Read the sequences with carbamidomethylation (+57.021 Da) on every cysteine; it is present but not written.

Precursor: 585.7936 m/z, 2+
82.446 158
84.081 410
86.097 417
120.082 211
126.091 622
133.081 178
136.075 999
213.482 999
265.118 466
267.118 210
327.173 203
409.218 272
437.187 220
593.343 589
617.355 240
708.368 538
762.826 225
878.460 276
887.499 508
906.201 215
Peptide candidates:
- YEK(ac)DIAAYR (98%)
Molecular formula: C53H79N13O17
Calculated mass: 1169.5717 Da
Error: +0.8 ppm
Intensity explained: 53%
Bonds covered: 4 of 8
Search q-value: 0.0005
Fragment ions:
82.446 158 unassigned
84.081 410 unassigned
86.097 417 imm L/I
120.082 211 unassigned
126.091 622 imm K(ac)-NH3
133.081 178 unassigned
136.075 999 imm Y
213.482 999 unassigned
265.118 466 a2
267.118 210 unassigned
327.173 203 unassigned
409.218 272 y3
437.187 220 unassigned
593.343 589 y5
617.355 240 unassigned
708.368 538 y6
762.826 225 unassigned
878.460 276 y7
887.499 508 unassigned
906.201 215 unassigned

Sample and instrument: The sample derives from Mus musculus. Sample conditions: strain: 3T3-L1; material: differentiating adipocyte cells; extract: acetyl-lysine peptide immunoaffinity enrichment. The protein sample was treated with trypsin for digestion. Recorded on Q Exactive HF.